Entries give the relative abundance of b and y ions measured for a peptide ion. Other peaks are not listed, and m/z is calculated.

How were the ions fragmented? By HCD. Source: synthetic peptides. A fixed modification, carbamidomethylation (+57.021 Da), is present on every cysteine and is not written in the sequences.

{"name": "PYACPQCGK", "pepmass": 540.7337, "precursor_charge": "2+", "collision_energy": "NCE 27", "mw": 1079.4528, "mz_values": [147.11,204.13,261.12,332.16,364.16,375.16,492.19,589.28,717.30,749.31,820.34,877.33,934.35,983.41], "intensity_values": [28,56,411,240,107,33,223,566,34,324,1000,21,8,390], "label": ["y(1)","y(2)","b(2)","b(3)","y(3)","y(6)^2+","b(4)","y(5)","b(6)","y(6)","y(7)","b(7)","b(8)","y(8)"]}

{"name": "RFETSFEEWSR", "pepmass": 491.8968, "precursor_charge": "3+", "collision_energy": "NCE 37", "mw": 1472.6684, "mz_values": [175.12,262.15,304.18,433.22,448.23,534.27,577.27,621.30,706.32,768.37,853.38,897.41], "intensity_values": [665,437,125,267,709,203,1000,702,715,257,145,171], "label": ["y(1)","y(2)","b(2)","b(3)","y(3)","b(4)","y(4)","b(5)","y(5)","b(6)","y(6)","b(7)"]}

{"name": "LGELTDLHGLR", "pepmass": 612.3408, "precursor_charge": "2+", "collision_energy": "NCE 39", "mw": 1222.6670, "mz_values": [171.11,175.12,288.20,298.19,300.16,345.22,355.70,406.22,413.24,462.77,482.28,527.29,555.80,595.37,629.31,710.39,811.44,879.46,924.53,936.48,1053.57,1110.59], "intensity_values": [593,331,60,55,604,456,44,112,12,73,503,8,38,1000,21,559,912,8,393,25,113,337], "label": ["b(2)","y(1)","y(2)","y(5)^2+","b(3)","y(3)","y(6)^2+","y(7)^2+","b(4)","y(8)^2+","y(4)","y(9)^2+","y(10)^2+","y(5)","b(6)","y(6)","y(7)","b(8)","y(8)","b(9)","y(9)","y(10)"]}

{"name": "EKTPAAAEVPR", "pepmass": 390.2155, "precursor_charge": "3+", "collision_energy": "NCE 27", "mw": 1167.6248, "mz_values": [136.59,175.12,186.12,228.63,250.65,258.14,264.14,272.17,286.16,299.66,321.68,335.18,359.19,371.24,405.73,456.25,456.25,500.28,527.28,571.32,598.32,642.36,669.36,713.39,798.40,810.45], "intensity_values": [59,167,22,13,12,46,15,603,73,17,15,7,43,680,12,55,55,1000,117,611,128,256,36,21,40,5], "label": ["y(2)^2+","y(1)","y(3)^2+","b(4)^2+","y(4)^2+","b(2)","b(5)^2+","y(2)","y(5)^2+","b(6)^2+","y(6)^2+","b(7)^2+","b(3)","y(3)","y(8)^2+","b(4)","y(9)^2+","y(4)","b(5)","y(5)","b(6)","y(6)","b(7)","y(7)","b(8)","y(8)"]}